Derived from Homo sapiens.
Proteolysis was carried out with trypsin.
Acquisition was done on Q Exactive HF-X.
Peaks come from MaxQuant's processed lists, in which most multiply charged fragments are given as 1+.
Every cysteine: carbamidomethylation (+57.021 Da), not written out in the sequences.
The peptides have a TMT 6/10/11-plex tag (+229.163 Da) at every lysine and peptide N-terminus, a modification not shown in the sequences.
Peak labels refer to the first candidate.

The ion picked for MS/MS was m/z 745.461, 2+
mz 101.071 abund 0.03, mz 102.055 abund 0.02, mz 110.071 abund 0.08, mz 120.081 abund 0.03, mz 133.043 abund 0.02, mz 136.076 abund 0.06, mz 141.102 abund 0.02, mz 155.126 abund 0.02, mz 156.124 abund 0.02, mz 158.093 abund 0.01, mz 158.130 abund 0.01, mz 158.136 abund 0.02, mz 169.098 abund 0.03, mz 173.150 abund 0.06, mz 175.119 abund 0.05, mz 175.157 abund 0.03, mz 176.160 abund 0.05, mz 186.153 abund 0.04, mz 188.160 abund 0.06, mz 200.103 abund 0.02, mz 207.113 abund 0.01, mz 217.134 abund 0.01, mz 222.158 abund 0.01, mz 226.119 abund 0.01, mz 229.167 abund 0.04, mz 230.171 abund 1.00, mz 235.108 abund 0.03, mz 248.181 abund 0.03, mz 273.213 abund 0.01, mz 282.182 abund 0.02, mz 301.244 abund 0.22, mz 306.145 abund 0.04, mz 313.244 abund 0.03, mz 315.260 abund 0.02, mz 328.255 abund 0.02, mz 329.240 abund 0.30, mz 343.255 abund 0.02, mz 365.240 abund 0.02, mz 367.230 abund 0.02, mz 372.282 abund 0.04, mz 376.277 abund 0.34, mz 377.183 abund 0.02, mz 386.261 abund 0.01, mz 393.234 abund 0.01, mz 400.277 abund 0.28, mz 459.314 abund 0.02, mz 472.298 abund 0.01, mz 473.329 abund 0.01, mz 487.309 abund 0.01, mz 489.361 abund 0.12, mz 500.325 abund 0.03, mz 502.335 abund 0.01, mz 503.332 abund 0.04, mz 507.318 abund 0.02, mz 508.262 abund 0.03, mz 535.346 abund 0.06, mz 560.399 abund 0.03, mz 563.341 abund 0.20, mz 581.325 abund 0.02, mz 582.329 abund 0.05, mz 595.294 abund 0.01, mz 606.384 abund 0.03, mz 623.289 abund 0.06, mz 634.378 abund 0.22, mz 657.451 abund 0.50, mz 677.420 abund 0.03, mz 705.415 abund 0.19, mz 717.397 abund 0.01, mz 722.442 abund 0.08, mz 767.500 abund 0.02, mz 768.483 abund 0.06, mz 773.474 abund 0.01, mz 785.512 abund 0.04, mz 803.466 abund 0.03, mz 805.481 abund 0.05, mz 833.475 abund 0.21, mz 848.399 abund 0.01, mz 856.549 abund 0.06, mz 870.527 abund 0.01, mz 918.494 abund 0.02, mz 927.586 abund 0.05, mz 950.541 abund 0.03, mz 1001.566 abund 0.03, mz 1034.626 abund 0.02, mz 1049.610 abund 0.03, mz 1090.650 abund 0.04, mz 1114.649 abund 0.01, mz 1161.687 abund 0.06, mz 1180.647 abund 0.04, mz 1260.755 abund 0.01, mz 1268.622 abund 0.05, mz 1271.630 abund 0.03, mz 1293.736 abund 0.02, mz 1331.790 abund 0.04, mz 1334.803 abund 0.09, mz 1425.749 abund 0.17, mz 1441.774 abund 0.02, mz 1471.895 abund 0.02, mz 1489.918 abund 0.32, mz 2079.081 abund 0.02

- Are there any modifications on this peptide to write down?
  No.

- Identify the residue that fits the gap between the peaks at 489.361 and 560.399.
  The distance between the peaks is 71.038, which fits the residue mass of alanine (A), 71.037.

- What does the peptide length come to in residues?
  It contains 10 residues.

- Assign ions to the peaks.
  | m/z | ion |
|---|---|
| 376.28 | y1 |
| 489.36 | y2 |
| 560.40 | y3 |
| 657.45 | y4 |
| 785.51 | y5 |
| 856.55 | y6 |
| 927.59 | y7 |
| 1090.65 | y8 |
| 1161.69 | y9 |
| 329.24 | b1 |
| 400.28 | b2 |
| 563.34 | b3 |
| 634.38 | b4 |
| 705.42 | b5 |
| 833.48 | b6 |
| 1001.57 | b8 |
| 1114.65 | b9 |
| 768.48 | y5-NH3 |
| 301.24 | a1 |
| 372.28 | a2 |
| 535.35 | a3 |
| 606.38 | a4 |
| 677.42 | a5 |
| 805.48 | a6 |
| 1489.92 | precursor |
| 141.10 | internal PA-CO |
| 169.10 | internal PA |
| 200.10 | internal AQ |
| 207.11 | internal AY-CO |
| 226.12 | internal QP |
| 235.11 | internal AY |
| 282.18 | internal PAL |
| 306.15 | internal AYA |
| 377.18 | internal AYAA |
| 101.07 | imm. Q |
| 136.08 | imm. Y |
| 230.17 | tag ion |

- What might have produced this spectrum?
  VAYAAQPALK
Conf.: 99%